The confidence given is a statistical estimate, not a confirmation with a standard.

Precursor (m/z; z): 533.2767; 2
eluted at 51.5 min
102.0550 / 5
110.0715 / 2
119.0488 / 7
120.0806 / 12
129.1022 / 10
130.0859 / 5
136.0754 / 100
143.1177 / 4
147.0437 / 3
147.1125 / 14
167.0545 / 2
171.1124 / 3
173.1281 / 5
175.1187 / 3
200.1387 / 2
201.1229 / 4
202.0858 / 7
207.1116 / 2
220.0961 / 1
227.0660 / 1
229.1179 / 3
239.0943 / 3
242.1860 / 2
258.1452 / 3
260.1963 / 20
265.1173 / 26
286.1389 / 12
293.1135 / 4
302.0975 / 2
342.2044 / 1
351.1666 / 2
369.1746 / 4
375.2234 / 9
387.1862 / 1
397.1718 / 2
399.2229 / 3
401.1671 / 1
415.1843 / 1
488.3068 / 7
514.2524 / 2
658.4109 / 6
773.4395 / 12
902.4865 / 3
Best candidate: YEDGIIDLK 99%
PTMs: none
Monoisotopic mass: 1064.5390 Da
Explained intensity: 80%
Bond coverage: 7 of 8
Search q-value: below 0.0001
From protein: Uncharacterized protein (HMPREF9195_00341, A0AA87NRL5)
Residues: 23-31
Neutral mass: 1064.539 Da
Fragment ions: imm. E = 102.0550; y1-H2O = 129.1022; y1-NH3 = 130.0859; imm. Y = 136.0754; internal-GI-CO = 143.1177; y1 = 147.1125; internal-GI = 171.1124; internal-ID-CO = 201.1229; internal-ID = 229.1179; y2-H2O = 242.1860; y2 = 260.1963; a2 = 265.1173; internal-DGI = 286.1389; b2 = 293.1135; internal-EDG = 302.0975; internal-IID = 342.2044; y3 = 375.2234; internal-DGII = 399.2229; internal-EDGI = 415.1843; y4 = 488.3068; y6 = 658.4109; y7 = 773.4395; y8 = 902.4865

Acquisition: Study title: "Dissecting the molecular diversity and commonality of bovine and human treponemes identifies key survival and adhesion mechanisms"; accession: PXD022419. Experimental condition: material: cell pellet. Digestion protease: trypsin. These spectra were measured on Q Exactive.